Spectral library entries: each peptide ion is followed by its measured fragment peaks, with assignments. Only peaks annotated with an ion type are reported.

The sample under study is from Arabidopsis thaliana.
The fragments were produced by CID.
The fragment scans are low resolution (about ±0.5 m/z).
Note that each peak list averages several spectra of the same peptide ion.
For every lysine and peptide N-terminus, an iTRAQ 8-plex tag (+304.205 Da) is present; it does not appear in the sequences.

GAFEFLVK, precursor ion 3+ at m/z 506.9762
275.72 [0.11] y2++
428.89 [0.24] b5++
451.34 [0.84] y1+
452.40 [0.12] y1+ M+1
485.41 [1.00] b6++
532.40 [0.02] y2-H2O+
534.97 [0.74] b7++
550.34 [0.62] y2+
551.34 [0.10] y2+ M+1
580.26 [0.02] b3+
663.44 [0.08] y3+
664.56 [0.02] y3+ M+1
709.36 [0.09] b4+
710.28 [0.03] b4+ M+1
856.44 [0.32] b5+
857.39 [0.14] b5+ M+1
969.45 [0.30] b6+
970.55 [0.11] b6+ M+1
Certainty: almost certain, 99%